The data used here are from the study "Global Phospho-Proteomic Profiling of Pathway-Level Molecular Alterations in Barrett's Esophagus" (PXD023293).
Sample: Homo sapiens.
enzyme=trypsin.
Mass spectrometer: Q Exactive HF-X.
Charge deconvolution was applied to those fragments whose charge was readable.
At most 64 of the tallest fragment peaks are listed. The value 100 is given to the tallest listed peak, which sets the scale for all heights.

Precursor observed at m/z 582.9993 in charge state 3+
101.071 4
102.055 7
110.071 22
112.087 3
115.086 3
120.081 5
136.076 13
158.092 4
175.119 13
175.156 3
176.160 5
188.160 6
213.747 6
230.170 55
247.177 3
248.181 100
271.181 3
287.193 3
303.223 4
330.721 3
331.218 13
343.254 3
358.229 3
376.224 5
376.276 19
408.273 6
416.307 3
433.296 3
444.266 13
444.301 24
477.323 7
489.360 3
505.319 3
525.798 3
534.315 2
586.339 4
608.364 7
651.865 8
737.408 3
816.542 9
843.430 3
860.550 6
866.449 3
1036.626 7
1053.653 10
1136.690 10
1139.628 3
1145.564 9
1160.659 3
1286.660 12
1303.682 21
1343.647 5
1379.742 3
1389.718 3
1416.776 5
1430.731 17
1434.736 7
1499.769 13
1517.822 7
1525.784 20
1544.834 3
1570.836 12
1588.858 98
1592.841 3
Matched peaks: 376.276: y1, 477.323: y2, 608.364: y3, 737.408: y4, 866.449: y5, 1303.682: y9, 1416.776: y10, 331.218: b1, 444.301: b2, 1139.628: b8, 1286.660: y9-NH3, 303.223: a1, 416.307: a2, 102.055: immonium E, 112.087: immonium R-NH3, 230.170: intact tag
Proposed sequence: (+229.16)-TLPPSREEMTK(+229.16) (near certain)
Calculated monoisotopic mass: 1745.9752 Da | Precursor mass error: +0.5 ppm | Share of listed intensity explained: 28% | Bond coverage: 7 of 10 | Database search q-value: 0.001 | Termini: one end was not made by the enzyme | Order not fixed by the main ion series: P3-R6